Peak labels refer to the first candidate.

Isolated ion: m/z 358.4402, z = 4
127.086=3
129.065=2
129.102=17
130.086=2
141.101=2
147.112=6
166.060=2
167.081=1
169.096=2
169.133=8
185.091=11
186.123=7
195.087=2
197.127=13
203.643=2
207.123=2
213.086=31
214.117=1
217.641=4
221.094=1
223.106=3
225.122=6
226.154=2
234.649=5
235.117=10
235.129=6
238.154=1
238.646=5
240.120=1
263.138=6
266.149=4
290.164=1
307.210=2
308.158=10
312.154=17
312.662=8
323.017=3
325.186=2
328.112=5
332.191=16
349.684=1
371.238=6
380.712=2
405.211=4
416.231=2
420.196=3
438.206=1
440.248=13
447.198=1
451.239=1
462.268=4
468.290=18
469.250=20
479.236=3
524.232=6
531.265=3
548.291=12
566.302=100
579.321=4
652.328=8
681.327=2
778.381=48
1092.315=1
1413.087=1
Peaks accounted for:
y5: 566.302
y7: 778.381
int. DP: 213.086
y4: 469.250
int. PVD: 312.154
y1-18: 129.102
y3: 332.191
int. PV: 197.127
int. KPVD: 440.248
int. DP-28: 185.091
int. PH: 235.117
int. PV-28: 169.133
a2: 186.123
y1: 147.112
y4^2+: 235.129
int. PVDPD: 524.232
int. DPD: 328.112
int. PHGQ: 420.196
y1-17: 130.086
y6: 681.327
int. HG: 195.087
int. KP: 226.154
b3-17: 325.186
int. PH-28: 207.123
b2: 214.117
y8-18^2+: 438.206
y4-18: 451.239
int. PDPH: 447.198
Putative peptide: NVKPVDPDPHGQK
How sure: very strong
Monoisotopic mass: 1429.7314 Da; Bond coverage: 7 of 12; Observed mass: 1429.732 Da; Order not fixed by the main ion series: N1-V2, K3-D6, G11-Q12

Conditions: Sample: Arabidopsis thaliana. Sample details: strain: Col-0; extract: anti-YFP co-immunoprecipitate. Proteins were cut into peptides with trypsin. Instrument for these spectra: Q Exactive. Fragments with a clear isotope pattern were recalculated as singly charged ions.